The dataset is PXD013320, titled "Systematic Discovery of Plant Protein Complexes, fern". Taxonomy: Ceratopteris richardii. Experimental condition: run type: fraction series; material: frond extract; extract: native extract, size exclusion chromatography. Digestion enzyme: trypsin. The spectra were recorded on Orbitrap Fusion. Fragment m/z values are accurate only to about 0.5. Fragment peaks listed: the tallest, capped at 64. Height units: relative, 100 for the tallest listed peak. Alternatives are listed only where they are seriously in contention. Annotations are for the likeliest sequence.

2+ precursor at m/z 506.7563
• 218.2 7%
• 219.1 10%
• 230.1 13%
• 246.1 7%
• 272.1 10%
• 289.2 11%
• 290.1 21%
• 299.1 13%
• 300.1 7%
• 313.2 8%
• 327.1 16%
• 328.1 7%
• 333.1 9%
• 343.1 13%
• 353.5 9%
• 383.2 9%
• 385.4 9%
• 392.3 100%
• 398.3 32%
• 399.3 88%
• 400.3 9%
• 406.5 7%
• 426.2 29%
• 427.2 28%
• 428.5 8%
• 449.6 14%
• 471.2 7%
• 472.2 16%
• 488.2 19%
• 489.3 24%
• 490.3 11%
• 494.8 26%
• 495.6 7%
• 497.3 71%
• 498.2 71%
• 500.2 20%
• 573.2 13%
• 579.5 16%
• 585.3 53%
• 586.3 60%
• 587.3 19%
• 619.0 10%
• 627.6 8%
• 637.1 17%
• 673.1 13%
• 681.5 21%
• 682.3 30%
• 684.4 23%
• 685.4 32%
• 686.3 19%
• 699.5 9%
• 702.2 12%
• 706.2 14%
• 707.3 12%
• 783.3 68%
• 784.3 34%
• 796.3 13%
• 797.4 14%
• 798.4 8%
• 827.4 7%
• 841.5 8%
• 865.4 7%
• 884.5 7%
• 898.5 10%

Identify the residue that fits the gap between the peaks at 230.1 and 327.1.
For a gap of 97.0, the match is proline (P), with residue mass 97.1.

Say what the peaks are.
b2 = 230.1, y2 = 272.1, a3 = 299.1, b3 = 327.1, y3 = 343.1, y7(2+) = 392.3, y4 = 472.2, precursor-18(2+) = 497.3, y5 = 573.2, y7 = 783.3, y7 isotope = 784.3, y8 = 898.5

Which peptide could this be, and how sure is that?
NDPLTEAPR (high)

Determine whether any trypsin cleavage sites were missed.
No missed cleavages.